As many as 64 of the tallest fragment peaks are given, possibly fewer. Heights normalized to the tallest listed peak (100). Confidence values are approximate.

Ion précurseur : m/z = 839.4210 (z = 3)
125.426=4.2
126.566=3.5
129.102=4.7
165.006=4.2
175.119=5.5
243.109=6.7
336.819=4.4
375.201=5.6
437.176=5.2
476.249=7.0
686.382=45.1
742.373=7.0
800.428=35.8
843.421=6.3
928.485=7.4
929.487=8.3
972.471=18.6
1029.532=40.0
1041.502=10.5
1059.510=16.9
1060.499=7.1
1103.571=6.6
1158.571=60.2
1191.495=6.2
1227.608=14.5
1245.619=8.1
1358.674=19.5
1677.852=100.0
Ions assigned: y1 175.119 | y3 375.201 | y4 476.249 | y6 686.382 | y7 800.428 | y8 928.485 | y9 1029.532 | b8 742.373 | b9 843.421 | b10 972.471 | b11 1059.510 | b12 1158.571 | b13 1245.619 | b14 1358.674 | b11-H2O 1041.502 | b13-H2O 1227.608 | internal-QN 243.109 | y8 isotope 929.487
Suggested sequence: KGPSGTVDTESVSLETQNPLTAER - 0.99
Precursor mass error: +0.4 ppm; Matched intensity: 69%; Observed mass: 2515.241 Da; Order not fixed by the main ion series: K1-D8, P19-L20, A22-E23

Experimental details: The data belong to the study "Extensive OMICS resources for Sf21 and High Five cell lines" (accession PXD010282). Species listed for the study: Spodoptera frugiperda and Trichoplusia ni. Proteins were digested with trypsin. Processing: isotope clusters collapsed and converted to charge 1; other peaks left as measured.